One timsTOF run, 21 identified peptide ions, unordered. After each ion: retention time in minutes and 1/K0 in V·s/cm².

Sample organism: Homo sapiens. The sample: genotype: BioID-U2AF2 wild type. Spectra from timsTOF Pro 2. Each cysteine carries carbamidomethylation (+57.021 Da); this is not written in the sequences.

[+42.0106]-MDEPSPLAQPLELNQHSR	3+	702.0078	76.4	0.950
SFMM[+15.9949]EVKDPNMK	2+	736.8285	48.3	1.047
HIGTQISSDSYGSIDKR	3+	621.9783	40.4	0.943
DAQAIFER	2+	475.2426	49.6	0.834
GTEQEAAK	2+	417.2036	9.0	0.762
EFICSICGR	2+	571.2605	54.3	0.912
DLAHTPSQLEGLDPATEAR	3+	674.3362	66.3	0.885
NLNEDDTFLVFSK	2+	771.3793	78.4	1.047
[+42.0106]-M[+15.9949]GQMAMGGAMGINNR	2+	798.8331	43.8	1.051
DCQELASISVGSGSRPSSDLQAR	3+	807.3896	58.5	1.074
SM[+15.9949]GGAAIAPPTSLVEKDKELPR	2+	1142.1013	58.1	1.250
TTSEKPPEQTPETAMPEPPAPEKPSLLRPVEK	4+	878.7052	59.3	1.020
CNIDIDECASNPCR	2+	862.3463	48.0	1.072
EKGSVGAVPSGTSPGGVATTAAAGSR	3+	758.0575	45.1	0.944
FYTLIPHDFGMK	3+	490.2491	75.6	0.858
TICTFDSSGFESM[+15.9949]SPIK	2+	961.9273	68.8	1.151
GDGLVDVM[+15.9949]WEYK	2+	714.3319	71.5	1.000
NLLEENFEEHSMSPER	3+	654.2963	60.6	0.909
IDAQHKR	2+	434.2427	96.2	0.796
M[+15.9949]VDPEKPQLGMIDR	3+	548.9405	54.1	0.845
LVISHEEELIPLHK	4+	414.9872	60.6	0.764